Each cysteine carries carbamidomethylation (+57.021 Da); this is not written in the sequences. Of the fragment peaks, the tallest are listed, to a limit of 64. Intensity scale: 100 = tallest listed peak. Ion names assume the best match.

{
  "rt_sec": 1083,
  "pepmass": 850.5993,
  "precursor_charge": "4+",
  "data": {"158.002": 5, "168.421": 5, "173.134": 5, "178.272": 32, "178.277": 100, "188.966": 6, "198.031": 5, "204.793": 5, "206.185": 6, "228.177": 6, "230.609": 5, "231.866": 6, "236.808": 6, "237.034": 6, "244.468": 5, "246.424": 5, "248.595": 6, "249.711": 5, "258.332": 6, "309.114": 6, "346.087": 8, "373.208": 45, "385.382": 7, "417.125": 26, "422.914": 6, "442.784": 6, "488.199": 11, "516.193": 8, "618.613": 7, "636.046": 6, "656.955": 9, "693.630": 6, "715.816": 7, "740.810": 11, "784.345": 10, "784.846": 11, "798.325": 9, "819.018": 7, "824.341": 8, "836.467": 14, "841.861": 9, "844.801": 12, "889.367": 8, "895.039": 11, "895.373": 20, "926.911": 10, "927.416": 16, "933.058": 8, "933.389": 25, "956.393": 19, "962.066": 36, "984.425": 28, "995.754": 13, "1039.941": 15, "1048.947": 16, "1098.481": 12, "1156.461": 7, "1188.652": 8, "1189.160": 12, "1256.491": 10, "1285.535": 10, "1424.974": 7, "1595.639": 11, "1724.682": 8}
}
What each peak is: y3 (373.21), y26^3 (962.07), y18^2 (984.43), b4 (417.13), y25^3 M+1 (933.39), y24^3 M+1 (895.37), y19^2 (1048.95), y17^2 M+1 (927.42), y19-18^2 (1039.94), y20^2 (1098.48), a5 (488.20), y14^2 M+1 (784.85), y24^3 (895.04), y17^2 (926.91), y14^2 (784.35), y15^2 (841.86), y25^3 (933.06), b5 (516.19), internal DDD (346.09), y13^2 (715.82)
Top candidate: ADDDVSNNDEEVEN[Deamidated]GLDHGNSNDRNNADPEK
Chance of being right: 0.85
Mass error: +1.2 ppm
Share of listed intensity explained: 42%
Bonds covered: 12 of 30
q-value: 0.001
Protein match: E3 ubiquitin-protein ligase TOM1 (TOM1, Q03280)
Species: Saccharomyces cerevisiae
Neutral mass: 3398.368 Da
Residues the ladder does not order: A1-D4, N8-E11, G15-L16, G19-D28, P29-K31

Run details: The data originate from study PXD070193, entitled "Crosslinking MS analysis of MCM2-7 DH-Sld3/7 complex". Organism(s): Saccharomyces cerevisiae. Recorded for this sample: run type: fraction series; material: purified MCM2-7 double hexamer-Sld3/Sld7 protein complex; treatment: BS3 crosslinking; dose: 5 mM BS3; extract: tryptic peptides, size exclusion enriched crosslinked peptides; fraction: SEC fraction 8. The enzyme used for digestion was trypsin. The mass spectrometer was Orbitrap Fusion Lumos.